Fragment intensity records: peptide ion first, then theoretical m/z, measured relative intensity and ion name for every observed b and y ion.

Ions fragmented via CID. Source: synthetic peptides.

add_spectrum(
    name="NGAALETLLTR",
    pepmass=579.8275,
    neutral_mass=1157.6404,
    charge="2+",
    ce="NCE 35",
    masses=np.array([172.0717, 175.1190, 243.1088, 276.1666, 302.1949, 314.1459, 389.2507, 423.2582, 427.2299, 458.7767, 494.2953, 502.3347, 522.8060, 556.2725, 603.3824, 657.3203, 732.4250, 770.4043, 845.5091, 883.4883, 916.5462, 984.5360, 987.5833, 1044.6047]),
    heights=np.array([5, 3, 42, 25, 1, 33, 38, 1, 22, 1, 4, 21, 3, 12, 46, 7, 100, 14, 90, 17, 90, 7, 8, 1]),
    annotation=["b_2", "y_1", "b_3", "y_2", "y_5^2+", "b_4", "y_3", "y_7^2+", "b_5", "y_8^2+", "y_9^2+", "y_4", "y_10^2+", "b_6", "y_5", "b_7", "y_6", "b_8", "y_7", "b_9", "y_8", "b_10", "y_9", "y_10"]
)

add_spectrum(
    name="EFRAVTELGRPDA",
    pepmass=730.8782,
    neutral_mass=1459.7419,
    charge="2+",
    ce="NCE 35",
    masses=np.array([277.1183, 302.1347, 379.1956, 417.2112, 433.2194, 458.2358, 473.7533, 479.2536, 502.2640, 504.2565, 515.2573, 580.3146, 592.8228, 603.3250, 628.3413, 666.3569, 686.3544, 704.3726, 757.3839, 833.4152, 858.4316, 946.4993, 957.5000, 1003.5208, 1028.5371, 1159.6218, 1184.6382, 1256.6746, 1331.7067]),
    heights=np.array([1, 3, 1, 1, 3, 1, 1, 1, 1, 1, 5, 23, 3, 2, 15, 100, 58, 3, 2, 11, 7, 3, 4, 3, 9, 1, 1, 1, 1]),
    annotation=["b_2", "y_3", "y_7^2+", "b_7^2+", "b_3", "y_4", "b_8^2+", "y_9^2+", "b_9^2+", "b_4", "y_5", "b_10^2+", "y_11^2+", "b_5", "y_6", "y_12^2+", "b_12^2+", "b_6", "y_7", "b_7", "y_8", "b_8", "y_9", "b_9", "y_10", "b_10", "y_11", "b_11", "y_12"]
)

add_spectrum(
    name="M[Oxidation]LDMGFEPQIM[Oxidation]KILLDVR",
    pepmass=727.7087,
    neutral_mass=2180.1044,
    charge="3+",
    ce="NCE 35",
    masses=np.array([261.1267, 274.1874, 308.1949, 376.1537, 389.2143, 428.7844, 502.2984, 502.3021, 507.1942, 558.8441, 564.2156, 615.3824, 622.8734, 671.3998, 711.2841, 728.4665, 735.9211, 783.8719, 809.4553, 837.9660, 840.3267, 840.4139, 856.5615, 896.9559, 903.4863, 937.3794, 954.4694, 960.9997, 1003.5969, 1017.5417, 1065.4380, 1116.6809, 1178.5221, 1244.7395, 1325.5575, 1341.7922, 1453.6525, 1470.8348, 1566.7365]),
    heights=np.array([10, 29, 1, 17, 2, 1, 5, 5, 9, 3, 4, 10, 2, 45, 10, 1, 5, 3, 23, 86, 16, 16, 2, 3, 56, 1, 26, 100, 2, 6, 2, 1, 1, 1, 1, 1, 1, 1, 1]),
    annotation=["b_2", "y_2", "y_5^2+", "b_3", "y_3", "y_7^2+", "y_4", "y_8^2+", "b_4", "y_9^2+", "b_5", "y_5", "y_10^2+", "y_11^2+", "b_6", "y_6", "y_12^2+", "b_13^2+", "y_13^2+", "y_14^2+", "b_7", "b_14^2+", "y_7", "b_15^2+", "y_15^2+", "b_8", "b_16^2+", "y_16^2+", "y_8", "y_17^2+", "b_9", "y_9", "b_10", "y_10", "b_11", "y_11", "b_12", "y_12", "b_13"]
)

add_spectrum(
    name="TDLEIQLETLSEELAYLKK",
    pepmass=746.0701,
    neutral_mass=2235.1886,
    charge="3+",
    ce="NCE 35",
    masses=np.array([217.0819, 275.2078, 330.1660, 368.2418, 388.2918, 459.2086, 497.2844, 540.8004, 551.3552, 572.2926, 597.3425, 622.3923, 647.8663, 700.3512, 712.3876, 735.4763, 768.9296, 813.4352, 832.9589, 864.5189, 889.5009, 942.4778, 954.0222, 993.5615, 1010.5643, 1043.5255, 1045.5488, 1068.0778, 1080.5935, 1156.6096, 1193.6776, 1294.7253, 1372.6842, 1423.7679, 1501.7268, 1614.8109, 1685.8480]),
    heights=np.array([3, 1, 7, 1, 1, 13, 1, 1, 1, 7, 2, 1, 2, 3, 10, 1, 14, 2, 53, 1, 97, 1, 72, 1, 100, 1, 1, 7, 1, 1, 1, 1, 1, 1, 1, 1, 1]),
    annotation=["b_2", "y_2", "b_3", "y_6^2+", "y_3", "b_4", "y_8^2+", "y_9^2+", "y_4", "b_5", "y_10^2+", "y_5", "y_11^2+", "b_6", "y_12^2+", "y_6", "y_13^2+", "b_7", "y_14^2+", "y_7", "y_15^2+", "b_8", "y_16^2+", "y_8", "y_17^2+", "b_9", "b_18^2+", "y_18^2+", "y_9", "b_10", "y_10", "y_11", "b_12", "y_12", "b_13", "b_14", "b_15"]
)

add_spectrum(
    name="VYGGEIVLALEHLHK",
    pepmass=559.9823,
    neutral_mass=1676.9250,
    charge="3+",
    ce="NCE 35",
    masses=np.array([199.1315, 263.1390, 267.6610, 284.1717, 320.1605, 332.1823, 377.1819, 388.7243, 397.2558, 424.2429, 480.7849, 506.2245, 530.3191, 534.3147, 586.8611, 619.3086, 641.3455, 651.3824, 663.3573, 679.8932, 697.8876, 708.4039, 718.3770, 766.4170, 776.4413, 789.9355, 831.4611, 847.4785, 902.4982, 960.5625, 1059.6310, 1144.6249, 1281.6837, 1394.7678]),
    heights=np.array([1, 6, 1, 1, 1, 1, 1, 1, 1, 1, 1, 1, 1, 1, 1, 1, 1, 1, 1, 2, 1, 100, 1, 1, 1, 21, 1, 1, 1, 1, 1, 1, 1, 1]),
    annotation=["y_3^2+", "b_2", "y_4^2+", "y_2", "b_3", "y_5^2+", "b_4", "y_6^2+", "y_3", "y_7^2+", "y_8^2+", "b_5", "y_9^2+", "y_4", "y_10^2+", "b_6", "b_12^2+", "y_11^2+", "y_5", "y_12^2+", "b_13^2+", "y_13^2+", "b_7", "b_14^2+", "y_6", "y_14^2+", "b_8", "y_7", "b_9", "y_8", "y_9", "b_11", "b_12", "b_13"]
)

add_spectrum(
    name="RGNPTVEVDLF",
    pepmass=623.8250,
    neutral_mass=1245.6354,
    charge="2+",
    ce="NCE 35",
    masses=np.array([214.1299, 279.1703, 313.1745, 328.1728, 377.6957, 394.1973, 425.2256, 427.2299, 484.7434, 493.2657, 526.2732, 541.2855, 721.3767, 754.3842, 822.4244, 853.4526, 919.4771, 968.4796, 1033.5200, 1081.5636, 1090.5415]),
    heights=np.array([1, 13, 3, 7, 3, 10, 1, 10, 35, 9, 9, 100, 4, 23, 1, 35, 4, 57, 1, 16, 1]),
    annotation=["b_2", "y_2", "b_6^2+", "b_3", "b_7^2+", "y_3", "b_4", "b_8^2+", "b_9^2+", "y_4", "b_5", "b_10^2+", "y_6", "b_7", "y_7", "b_8", "y_8", "b_9", "y_9", "b_10", "y_10"]
)

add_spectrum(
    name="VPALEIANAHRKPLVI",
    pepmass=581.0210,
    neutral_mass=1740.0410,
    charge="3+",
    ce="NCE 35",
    masses=np.array([197.1284, 231.1703, 268.1656, 285.2047, 363.2552, 381.2496, 431.7847, 441.3072, 467.3033, 508.7798, 510.2922, 524.3247, 559.8433, 569.4021, 586.8304, 616.3853, 623.3763, 650.8779, 680.9066, 694.4134, 699.4042, 725.5032, 737.4487, 755.9463, 772.9672, 805.4805, 808.4564, 821.4936, 862.5621, 879.4935, 933.5992, 1016.5524, 1047.6422, 1118.6793, 1172.6534, 1231.7633, 1360.8059]),
    heights=np.array([6, 1, 4, 1, 1, 4, 2, 4, 3, 2, 8, 9, 15, 3, 1, 36, 2, 3, 43, 1, 1, 2, 52, 24, 100, 13, 1, 89, 2, 1, 1, 1, 1, 1, 1, 1, 1]),
    annotation=["b_2", "y_2", "b_3", "y_5^2+", "y_6^2+", "b_4", "y_7^2+", "y_4", "y_8^2+", "b_10^2+", "b_5", "y_9^2+", "y_10^2+", "y_5", "b_11^2+", "y_11^2+", "b_6", "b_12^2+", "y_12^2+", "b_7", "b_13^2+", "y_6", "y_13^2+", "b_14^2+", "y_14^2+", "b_15^2+", "b_8", "y_15^2+", "y_7", "b_9", "y_8", "b_10", "y_9", "y_10", "b_11", "y_11", "y_12"]
)

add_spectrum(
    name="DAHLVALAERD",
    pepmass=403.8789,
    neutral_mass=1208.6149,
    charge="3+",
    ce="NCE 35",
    masses=np.array([134.0448, 162.5688, 187.0713, 210.0979, 219.1108, 245.6164, 268.6450, 290.1459, 304.1635, 324.1302, 360.7056, 387.2112, 396.2242, 419.1885, 437.2143, 443.7533, 460.7455, 490.2256, 512.2827, 536.2827, 538.7960, 547.8013, 603.3097, 607.3198, 674.3468, 720.4039, 773.4152, 791.4410, 920.4836]),
    heights=np.array([1, 1, 1, 1, 1, 30, 2, 16, 7, 1, 56, 7, 1, 50, 1, 1, 3, 100, 1, 10, 6, 1, 9, 49, 3, 17, 1, 1, 1]),
    annotation=["y_1", "b_3^2+", "b_2", "y_3^2+", "b_4^2+", "y_4^2+", "b_5^2+", "y_2", "b_6^2+", "b_3", "b_7^2+", "y_7^2+", "b_8^2+", "y_3", "b_4", "y_8^2+", "b_9^2+", "y_4", "y_9^2+", "b_5", "b_10^2+", "y_10^2+", "y_5", "b_6", "y_6", "b_7", "y_7", "b_8", "b_9"]
)

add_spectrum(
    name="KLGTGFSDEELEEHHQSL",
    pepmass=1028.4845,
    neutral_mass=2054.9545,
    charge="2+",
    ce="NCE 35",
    masses=np.array([299.2078, 347.1925, 400.2554, 457.2769, 468.2271, 484.2514, 561.2647, 589.2904, 604.3453, 621.3104, 653.8117, 683.2995, 691.3774, 718.3330, 726.8155, 750.3529, 786.8625, 800.3497, 806.4043, 828.8605, 855.3919, 879.3843, 879.3955, 907.8950, 919.4212, 935.4469, 962.9372, 964.4371, 992.4796, 1064.4895, 1121.5222, 1177.5735, 1250.5648, 1306.6161, 1365.5917, 1435.6587, 1452.6238, 1572.7177, 1599.6921, 1656.7136, 1709.7766, 1757.7614, 1814.7827, 1924.8672, 1927.8668]),
    heights=np.array([1, 1, 1, 1, 1, 16, 1, 1, 6, 16, 1, 1, 3, 1, 1, 13, 10, 2, 30, 4, 46, 17, 17, 40, 100, 8, 43, 41, 17, 10, 8, 13, 24, 26, 6, 27, 13, 36, 3, 6, 9, 2, 3, 1, 1]),
    annotation=["b_3", "y_3", "b_4", "b_5", "b_9^2+", "y_4", "y_9^2+", "b_11^2+", "b_6", "y_5", "b_12^2+", "y_11^2+", "b_7", "b_13^2+", "y_12^2+", "y_6", "b_14^2+", "y_13^2+", "b_8", "y_14^2+", "b_15^2+", "y_15^2+", "y_7", "y_16^2+", "b_16^2+", "b_9", "b_17^2+", "y_17^2+", "y_8", "b_10", "y_9", "b_11", "y_10", "b_12", "y_11", "b_13", "y_12", "b_14", "y_13", "y_14", "b_15", "y_15", "y_16", "b_17", "y_17"]
)

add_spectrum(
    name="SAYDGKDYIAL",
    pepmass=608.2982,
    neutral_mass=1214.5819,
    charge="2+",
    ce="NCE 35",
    masses=np.array([203.1390, 316.2231, 322.1397, 369.1587, 390.2185, 437.1667, 450.6903, 479.2864, 494.1881, 507.2324, 529.2637, 542.7509, 564.7822, 594.3134, 622.2831, 722.4083, 737.3101, 779.4298, 894.4567, 900.3734, 1013.4575, 1057.5200, 1084.4945, 1128.5571]),
    heights=np.array([20, 2, 5, 1, 1, 8, 2, 1, 3, 27, 71, 100, 1, 1, 4, 2, 1, 11, 15, 11, 68, 10, 25, 1]),
    annotation=["y_2", "y_3", "b_3", "b_7^2+", "y_7^2+", "b_4", "b_8^2+", "y_4", "b_5", "b_9^2+", "y_9^2+", "b_10^2+", "y_10^2+", "y_5", "b_6", "y_6", "b_7", "y_7", "y_8", "b_8", "b_9", "y_9", "b_10", "y_10"]
)

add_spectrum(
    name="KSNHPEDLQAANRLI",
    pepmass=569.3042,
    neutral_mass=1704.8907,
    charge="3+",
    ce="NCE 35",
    masses=np.array([201.1472, 216.1343, 234.1217, 245.1860, 258.1686, 282.6481, 293.6872, 329.2057, 330.1772, 347.1694, 393.2350, 401.2871, 404.6828, 449.7771, 461.2249, 467.2361, 515.3300, 560.7727, 564.2889, 586.3671, 596.2913, 620.3383, 653.3127, 657.4042, 688.8677, 693.3315, 731.3633, 745.8892, 785.4628, 787.9053, 789.4052, 808.3584, 898.5469, 921.4424, 1013.5738, 1049.5011, 1120.5382, 1142.6165, 1239.6692]),
    heights=np.array([1, 1, 1, 2, 1, 1, 2, 2, 1, 5, 3, 4, 23, 13, 35, 33, 28, 67, 1, 66, 21, 37, 5, 100, 3, 3, 15, 2, 23, 31, 15, 13, 7, 14, 3, 5, 1, 1, 1]),
    annotation=["y_3^2+", "b_2", "b_4^2+", "y_2", "y_4^2+", "b_5^2+", "y_5^2+", "y_6^2+", "b_3", "b_6^2+", "y_7^2+", "y_3", "b_7^2+", "y_8^2+", "b_8^2+", "b_4", "y_4", "b_10^2+", "b_5", "y_5", "b_11^2+", "y_11^2+", "b_12^2+", "y_6", "y_12^2+", "b_6", "b_13^2+", "y_13^2+", "y_7", "b_14^2+", "y_14^2+", "b_7", "y_8", "b_8", "y_9", "b_9", "b_10", "y_10", "y_11"]
)

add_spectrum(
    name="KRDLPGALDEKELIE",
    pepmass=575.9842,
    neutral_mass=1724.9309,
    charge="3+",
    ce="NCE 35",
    masses=np.array([200.6188, 257.1608, 261.1445, 285.2033, 305.6872, 316.1867, 334.1979, 374.2286, 380.7080, 400.2303, 438.2215, 494.7635, 503.2711, 513.3143, 530.2820, 548.2933, 607.3192, 610.3671, 612.3408, 631.3661, 663.8612, 667.3886, 676.8621, 721.3747, 733.4041, 738.4257, 760.4087, 789.9461, 799.4252, 851.5098, 875.4357, 966.5367, 988.5197, 1059.5569, 1095.5793, 1116.5782, 1213.6311, 1223.6743, 1352.7168, 1465.8009]),
    heights=np.array([1, 1, 7, 1, 1, 1, 1, 1, 1, 4, 1, 3, 2, 6, 1, 6, 4, 1, 9, 4, 4, 5, 6, 2, 50, 11, 9, 100, 2, 3, 22, 3, 3, 1, 1, 1, 1, 1, 1, 1]),
    annotation=["b_3^2+", "b_4^2+", "y_2", "b_2", "b_5^2+", "y_5^2+", "b_6^2+", "y_3", "y_6^2+", "b_3", "y_7^2+", "y_8^2+", "y_4", "b_4", "y_9^2+", "b_10^2+", "y_11^2+", "b_5", "b_11^2+", "y_5", "y_12^2+", "b_6", "b_12^2+", "y_13^2+", "b_13^2+", "b_7", "y_6", "b_14^2+", "y_14^2+", "b_8", "y_7", "b_9", "y_8", "y_9", "b_10", "y_10", "y_11", "b_11", "b_12", "b_13"]
)